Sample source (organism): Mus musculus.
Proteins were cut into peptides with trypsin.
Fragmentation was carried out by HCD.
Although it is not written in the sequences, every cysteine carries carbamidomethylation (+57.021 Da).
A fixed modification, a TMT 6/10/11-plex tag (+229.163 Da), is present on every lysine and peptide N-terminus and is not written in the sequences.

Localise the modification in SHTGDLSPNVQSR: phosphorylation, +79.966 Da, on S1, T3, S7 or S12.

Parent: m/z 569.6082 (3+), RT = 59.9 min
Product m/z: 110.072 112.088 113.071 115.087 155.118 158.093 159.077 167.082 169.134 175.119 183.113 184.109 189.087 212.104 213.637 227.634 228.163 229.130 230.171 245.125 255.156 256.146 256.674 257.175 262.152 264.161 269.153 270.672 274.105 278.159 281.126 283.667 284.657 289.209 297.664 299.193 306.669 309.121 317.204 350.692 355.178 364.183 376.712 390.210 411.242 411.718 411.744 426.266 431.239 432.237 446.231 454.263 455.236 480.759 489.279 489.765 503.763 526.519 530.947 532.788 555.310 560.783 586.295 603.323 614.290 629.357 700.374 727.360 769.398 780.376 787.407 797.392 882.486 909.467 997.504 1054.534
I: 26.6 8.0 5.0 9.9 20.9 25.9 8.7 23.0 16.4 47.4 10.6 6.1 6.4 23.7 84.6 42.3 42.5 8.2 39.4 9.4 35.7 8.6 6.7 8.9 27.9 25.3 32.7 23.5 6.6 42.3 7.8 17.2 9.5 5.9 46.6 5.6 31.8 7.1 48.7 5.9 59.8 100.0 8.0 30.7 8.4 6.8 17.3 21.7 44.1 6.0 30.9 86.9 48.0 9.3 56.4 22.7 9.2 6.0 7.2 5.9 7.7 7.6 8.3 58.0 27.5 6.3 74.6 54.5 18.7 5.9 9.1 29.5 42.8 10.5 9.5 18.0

The modified residue is S7: SHTGDLS[+79.9663]PNVQSR. Agreement with b3++ at 278.159, b5++ at 364.183 and b5 at 727.360 is found for S7 but not for T3. What is seen for y4 at 489.279, y5 at 603.323 and y6 at 700.374 fits S7 and does not fit S12. The ions b5++ at 364.183, b2 at 454.263 and b5 at 727.360 fit S7 and not S1.

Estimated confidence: high
What each peak is:
| m/z | ion |
|---|---|
| 364.183 | b5++ |
| 454.263 | b2 |
| 700.374 | y6 |
| 355.178 | b5-H2O++ |
| 603.323 | y5 |
| 489.279 | y4 |
| 727.360 | b5 |
| 317.204 | b1 |
| 455.236 | b7-H3PO4++ |
| 175.119 | y1 |
| 297.664 | b4-H2O++ |
| 882.486 | y8-H3PO4 |
| 278.159 | b3++ |
| 227.634 | b2++ |
| 230.171 | tag ion |
| 269.153 | b3-H2O++ |
| 306.669 | b4++ |
| 390.210 | y3 |
| 262.152 | y2 |
| 110.072 | imm. H |
| 158.093 | y1-NH3 |
| 212.104 | int PN |
| 426.266 | a2 |
| 769.398 | y7-H3PO4 |
| 1054.534 | y10-H3PO4 |
| 909.467 | b7-H3PO4 |
| 997.504 | y9-H3PO4 |
| 245.125 | y2-NH3 |
| 503.763 | b8-H3PO4++ |
| 159.077 | int TG |
| 586.295 | y5-NH3 |
| 112.088 | imm. R-NH3 |
| 555.310 | b3 |
| 560.783 | b9-H3PO4++ |
| 411.718 | b6-H2O++ |
| 274.105 | int TGD |
| 184.109 | int PN-CO |
| 289.209 | a1 |
| 350.692 | y6++ |